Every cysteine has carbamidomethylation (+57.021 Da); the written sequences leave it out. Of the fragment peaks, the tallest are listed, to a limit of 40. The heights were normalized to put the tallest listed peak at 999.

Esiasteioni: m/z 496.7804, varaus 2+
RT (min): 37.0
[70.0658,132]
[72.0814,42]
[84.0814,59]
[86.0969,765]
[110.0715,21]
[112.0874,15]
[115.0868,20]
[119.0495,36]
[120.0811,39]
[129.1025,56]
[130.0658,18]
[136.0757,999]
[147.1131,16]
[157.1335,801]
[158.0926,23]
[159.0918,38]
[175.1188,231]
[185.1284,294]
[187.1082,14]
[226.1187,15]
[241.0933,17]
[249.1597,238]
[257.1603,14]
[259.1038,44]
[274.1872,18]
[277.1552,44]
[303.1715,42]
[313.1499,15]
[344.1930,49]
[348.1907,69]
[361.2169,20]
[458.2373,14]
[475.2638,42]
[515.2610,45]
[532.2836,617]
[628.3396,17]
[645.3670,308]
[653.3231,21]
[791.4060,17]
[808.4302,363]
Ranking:
- AIYLGNSVR 0.99
PTMs: none | Molecular formula: C44H73N13O13 | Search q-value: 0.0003 | Neutral mass: 991.546 Da
Marked peaks:
y1 175.1188
y2 274.1872
y3 361.2169
y4 475.2638
y5 532.2836
y6 645.3670
y7 808.4302
b2 185.1284
b3 348.1907
y1-NH3 158.0926
y2-NH3 257.1603
y3-NH3 344.1930
y4-NH3 458.2373
y5-NH3 515.2610
y6-NH3 628.3396
y7-NH3 791.4060
a2 157.1335
int. SV 187.1082
int. GNS-H2O 241.0933
int. IY-CO 249.1597
int. GNS 259.1038
int. IY 277.1552
imm(V) 72.0814
imm(L/I) 86.0969
imm(R-NH3) 112.0874
imm(Y) 136.0757

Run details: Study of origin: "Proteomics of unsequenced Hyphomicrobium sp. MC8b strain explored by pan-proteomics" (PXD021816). The sample was obtained from Hyphomicrobium sp. MC8b. Sample details: strain: MC8b; material: cells; medium: mineral minimal medium; time: exponential phase; genome: PRJEB40967. Proteins were proteolysed with trypsin. Run on Q Exactive HF.